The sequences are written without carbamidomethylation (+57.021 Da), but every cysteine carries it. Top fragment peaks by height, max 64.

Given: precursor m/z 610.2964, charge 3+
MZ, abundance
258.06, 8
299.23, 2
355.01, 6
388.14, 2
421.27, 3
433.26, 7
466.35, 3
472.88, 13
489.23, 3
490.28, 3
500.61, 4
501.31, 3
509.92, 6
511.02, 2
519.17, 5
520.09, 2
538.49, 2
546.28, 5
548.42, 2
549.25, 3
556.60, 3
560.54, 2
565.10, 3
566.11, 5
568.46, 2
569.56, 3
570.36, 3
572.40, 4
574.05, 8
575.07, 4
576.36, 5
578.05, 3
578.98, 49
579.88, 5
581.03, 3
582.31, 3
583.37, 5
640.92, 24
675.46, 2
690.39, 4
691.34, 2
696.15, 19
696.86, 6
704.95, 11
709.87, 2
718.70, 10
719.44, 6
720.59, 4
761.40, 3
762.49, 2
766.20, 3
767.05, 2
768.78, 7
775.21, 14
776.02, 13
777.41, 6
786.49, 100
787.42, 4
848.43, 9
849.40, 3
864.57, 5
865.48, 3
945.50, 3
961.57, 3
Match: TK(fo)YQGGEGDFKTTGPSK
Confidence: 40%
Other possibilities: (fo)-TKYQGGEGDFKTTGPSK 35%; T(fo)KYQGGEGDFKTTGPSK 10%
Same sequence; the site is what is uncertain.
Neutral mass: 1827.867 Da
Ion assignments (first sequence): 388.14 [y4]; 489.23 [y5]; 718.70 [y7]; 433.26 [y8²⁺]; 640.92 [y13²⁺]; 704.95 [y14²⁺]; 786.49 [y15²⁺]; 258.06 [b2]; 421.27 [b3]; 549.25 [b4]; 848.43 [y8-NH3]; 775.21 [b7-NH3]; 696.15 [y14-H2O²⁺ or y14-NH3²⁺]

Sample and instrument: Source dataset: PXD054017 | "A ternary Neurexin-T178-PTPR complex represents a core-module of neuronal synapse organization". Organisms in this study: Mus musculus and Rattus norvegicus. Sample conditions: material: brain membrane fraction; treatment: affinity purification with anti-NRX1-3; method: Orbitrap Elite, CID top10. The proteins were cleaved with trypsin. Fragmented using CID. Fragment tolerance: 0.5 m/z.